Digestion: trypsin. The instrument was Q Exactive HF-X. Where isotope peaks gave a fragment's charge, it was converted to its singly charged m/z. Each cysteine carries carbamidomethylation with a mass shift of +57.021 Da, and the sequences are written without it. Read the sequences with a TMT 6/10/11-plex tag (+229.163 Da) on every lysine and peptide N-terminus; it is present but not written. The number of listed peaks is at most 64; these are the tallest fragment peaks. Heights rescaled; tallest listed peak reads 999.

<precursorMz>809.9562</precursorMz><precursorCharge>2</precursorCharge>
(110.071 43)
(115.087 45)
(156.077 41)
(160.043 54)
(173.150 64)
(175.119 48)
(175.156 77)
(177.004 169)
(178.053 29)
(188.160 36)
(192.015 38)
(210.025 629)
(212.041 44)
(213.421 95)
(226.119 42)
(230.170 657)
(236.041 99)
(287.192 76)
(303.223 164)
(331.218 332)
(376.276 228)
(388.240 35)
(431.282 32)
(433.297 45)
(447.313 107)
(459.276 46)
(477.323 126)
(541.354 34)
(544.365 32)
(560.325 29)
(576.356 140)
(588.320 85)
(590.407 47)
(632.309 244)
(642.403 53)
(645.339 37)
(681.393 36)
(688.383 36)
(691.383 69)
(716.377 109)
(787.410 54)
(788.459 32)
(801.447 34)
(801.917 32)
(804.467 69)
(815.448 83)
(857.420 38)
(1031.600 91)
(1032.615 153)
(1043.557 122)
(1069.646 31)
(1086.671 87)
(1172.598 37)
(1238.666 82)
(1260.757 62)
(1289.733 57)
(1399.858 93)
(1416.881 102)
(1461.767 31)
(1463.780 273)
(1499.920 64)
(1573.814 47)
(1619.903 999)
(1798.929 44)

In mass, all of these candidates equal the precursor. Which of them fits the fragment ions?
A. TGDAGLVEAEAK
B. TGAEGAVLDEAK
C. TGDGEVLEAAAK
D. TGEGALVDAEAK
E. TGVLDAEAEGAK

B: TGAEGAVLDEAK.

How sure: 99%
Assignments: 230.170 whole tag; 331.218 b1; 376.276 y1; 303.223 a1; 576.356 y3; 1043.557 b9; 716.377 b6; 447.313 y2; 1031.600 y8; 588.320 b4; 815.448 b7; 691.383 y4; 804.467 y5; 459.276 b3; 645.339 b5; 1172.598 b10; 688.383 a6; 388.240 b2; 801.447 parent-NH3++; 431.282 a3; 560.325 a4